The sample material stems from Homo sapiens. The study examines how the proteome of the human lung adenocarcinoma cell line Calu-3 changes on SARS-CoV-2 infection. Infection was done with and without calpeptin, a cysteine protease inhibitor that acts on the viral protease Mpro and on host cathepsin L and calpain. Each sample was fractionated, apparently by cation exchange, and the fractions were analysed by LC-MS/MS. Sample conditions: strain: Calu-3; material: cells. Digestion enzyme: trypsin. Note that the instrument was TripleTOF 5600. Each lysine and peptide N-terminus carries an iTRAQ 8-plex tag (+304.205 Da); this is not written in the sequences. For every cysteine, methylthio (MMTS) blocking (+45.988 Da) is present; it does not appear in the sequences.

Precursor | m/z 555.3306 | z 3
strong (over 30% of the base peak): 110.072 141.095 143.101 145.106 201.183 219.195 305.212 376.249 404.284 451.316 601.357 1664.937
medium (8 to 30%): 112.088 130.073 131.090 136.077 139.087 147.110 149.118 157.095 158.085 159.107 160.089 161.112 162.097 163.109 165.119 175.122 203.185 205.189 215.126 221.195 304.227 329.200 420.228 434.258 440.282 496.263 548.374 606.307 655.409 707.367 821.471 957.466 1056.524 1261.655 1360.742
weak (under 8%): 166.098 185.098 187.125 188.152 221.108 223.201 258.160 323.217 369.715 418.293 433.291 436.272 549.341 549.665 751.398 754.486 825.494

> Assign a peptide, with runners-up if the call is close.
APQHTAVGFK 99%

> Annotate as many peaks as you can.
451.316: y1 +K, 655.409: y3 +GF, 754.486: y4 +V, 376.249: b1 +A, 601.357: b3 +PQ, 369.715: b4(2+) +H, 821.471: b5-H2O, 110.072: immonium H, 305.212: tag ion

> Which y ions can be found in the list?
y1, y3 and y4.

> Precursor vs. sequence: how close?
m/z (calc) = 555.3295; error = +2.0 ppm.

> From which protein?
26S proteasome non-ATPase regulatory subunit 3 (PSMD3, O43242), residues 316 to 325.